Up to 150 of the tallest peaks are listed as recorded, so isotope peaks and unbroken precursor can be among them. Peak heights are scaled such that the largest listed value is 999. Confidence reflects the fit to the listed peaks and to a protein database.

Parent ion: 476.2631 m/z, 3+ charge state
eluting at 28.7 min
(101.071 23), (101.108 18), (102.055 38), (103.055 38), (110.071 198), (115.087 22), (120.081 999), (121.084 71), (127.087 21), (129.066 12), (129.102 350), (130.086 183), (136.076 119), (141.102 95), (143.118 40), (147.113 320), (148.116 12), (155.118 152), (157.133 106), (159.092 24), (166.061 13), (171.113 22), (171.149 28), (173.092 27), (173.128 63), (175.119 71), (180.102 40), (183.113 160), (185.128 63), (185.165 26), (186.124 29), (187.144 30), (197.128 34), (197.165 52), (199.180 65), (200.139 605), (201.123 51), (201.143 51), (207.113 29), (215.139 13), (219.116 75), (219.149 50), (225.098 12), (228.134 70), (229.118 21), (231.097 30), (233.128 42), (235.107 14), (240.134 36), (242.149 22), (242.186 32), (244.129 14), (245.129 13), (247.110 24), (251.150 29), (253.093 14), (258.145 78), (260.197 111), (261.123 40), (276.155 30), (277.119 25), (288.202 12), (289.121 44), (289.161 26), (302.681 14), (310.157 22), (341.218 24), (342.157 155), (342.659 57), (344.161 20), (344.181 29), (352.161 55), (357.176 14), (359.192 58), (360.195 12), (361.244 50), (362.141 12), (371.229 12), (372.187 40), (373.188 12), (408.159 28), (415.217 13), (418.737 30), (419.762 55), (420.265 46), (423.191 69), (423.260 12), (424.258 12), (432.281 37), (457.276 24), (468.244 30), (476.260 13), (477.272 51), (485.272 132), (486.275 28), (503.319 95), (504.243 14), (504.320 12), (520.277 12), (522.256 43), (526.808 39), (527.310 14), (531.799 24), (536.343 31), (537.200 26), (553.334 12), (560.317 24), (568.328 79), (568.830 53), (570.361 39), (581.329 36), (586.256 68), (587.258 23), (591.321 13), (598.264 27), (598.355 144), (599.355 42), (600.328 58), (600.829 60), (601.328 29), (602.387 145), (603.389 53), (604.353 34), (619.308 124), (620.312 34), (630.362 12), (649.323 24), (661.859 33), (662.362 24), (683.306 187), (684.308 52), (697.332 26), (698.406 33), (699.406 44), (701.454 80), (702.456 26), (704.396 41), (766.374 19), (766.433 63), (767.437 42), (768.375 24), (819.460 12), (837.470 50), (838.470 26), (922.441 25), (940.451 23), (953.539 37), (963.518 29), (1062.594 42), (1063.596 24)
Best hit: NIM(+15.99)VN(+0.98)HVVAATLK 99%
Formula: C62H107N17O19S
Precursor error: +1.7 ppm
Bonds covered: 11 of 12
Source protein: Methyl-coenzyme M reductase I subunit beta (mcrB, O27236)
Residues: 194-206
Taxon: Methanothermobacter thermautotrophicus
Observed mass: 1425.767 Da
Residues whose order the peaks leave open: N1-I2
Annotation:
101.108,K immonium
110.071,H immonium
129.102,y1-18
130.086,y1-17
147.113,y1
148.116,y1 iso1
200.139,a2
201.143,a2 iso1
228.134,b2
242.149,int VAA
242.186,y2-18
244.129,int AAT
260.197,y2
341.218,int VVAA
352.161,int VN(+0.98)H
360.195,int IM(+15.99)V
361.244,y3
362.141,int M(+15.99)VN(+0.98)
419.762,y8^2+
420.265,y8^2+ iso1
432.281,y4
476.260,p^3+
503.319,y5
504.320,y5 iso1
526.808,y10^2+
527.310,y10^2+ iso1
568.328,y11-64^2+
568.830,y11-64^2+ iso1
591.321,y11-18^2+
600.328,y11^2+
600.829,y11^2+ iso1
601.328,y11^2+ iso2
602.387,y6
603.389,y6 iso1
701.454,y7
702.456,y7 iso1
953.539,y9

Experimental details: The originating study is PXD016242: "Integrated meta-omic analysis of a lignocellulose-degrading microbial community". Sample conditions: organism: SEM1b microbial consortium (Ruminiclostridium thermocellum, Coprothermobacter proteolyticus, Methanothermobacter thermautotrophicus and others); material: cells from culture; medium: spruce cellulose medium; time: 23 h. The protein sample was treated with trypsin for digestion. MS/MS on Q Exactive, fragmentation by HCD.